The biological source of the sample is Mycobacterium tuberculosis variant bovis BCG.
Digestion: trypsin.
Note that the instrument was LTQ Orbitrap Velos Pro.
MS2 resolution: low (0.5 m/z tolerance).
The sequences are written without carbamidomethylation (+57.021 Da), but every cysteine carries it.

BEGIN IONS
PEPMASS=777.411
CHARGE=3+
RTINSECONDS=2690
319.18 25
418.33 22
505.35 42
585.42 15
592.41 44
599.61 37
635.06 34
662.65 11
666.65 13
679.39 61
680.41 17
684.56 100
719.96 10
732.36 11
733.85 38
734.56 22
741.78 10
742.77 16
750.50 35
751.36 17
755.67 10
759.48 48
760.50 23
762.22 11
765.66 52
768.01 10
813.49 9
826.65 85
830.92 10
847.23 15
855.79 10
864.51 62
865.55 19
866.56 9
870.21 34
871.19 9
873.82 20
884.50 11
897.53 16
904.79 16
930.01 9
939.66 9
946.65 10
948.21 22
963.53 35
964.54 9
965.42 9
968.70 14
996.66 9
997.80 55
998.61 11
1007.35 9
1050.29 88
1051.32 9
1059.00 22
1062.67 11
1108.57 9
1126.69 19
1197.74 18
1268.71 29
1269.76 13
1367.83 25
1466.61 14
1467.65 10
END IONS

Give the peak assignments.
319.18: y(3) +SGR
418.33: y(4) +V
505.35: y(5) +S
592.41: y(6) +S
679.39: y(7) +S
750.50: y(8) +A
864.51: y(9) +N
963.53: y(10) +V
1062.67: y(11) +V
759.48: y(16) 2+
873.82: y(18) 2+ +VE
930.01: y(19) 2+ +L
1059.00: y(22) 2+ +ADA
585.42: b(6)
813.49: b(8) +VE
884.50: b(9) +A
1126.69: b(11) +EI
1197.74: b(12) +A
599.61: b(12) 2+
1268.71: b(13) +A
635.06: b(13) 2+
1367.83: b(14) +V
733.85: b(15) 2+ +V
826.65: b(17) 2+ +NA
870.21: b(18) 2+ +S
1050.29: b(22) 2+
904.79: b(19)-H2O 2+
948.21: b(20)-H2O 2+
997.80: b(21)-H2O 2+
684.56: b(14) 2+ or b(7)
680.41: y(7) M+1
751.36: y(8) M+1
865.55: y(9) M+1
964.54: y(10) M+1
1269.76: b(13) M+1

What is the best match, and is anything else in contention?
ITADALVEAEIAAVVNASSSVSGR
Assignment confidence: secure

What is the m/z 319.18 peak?
m/z 319.18 is identified as y(3), representing the last 3 residues (SGR), charge 1+.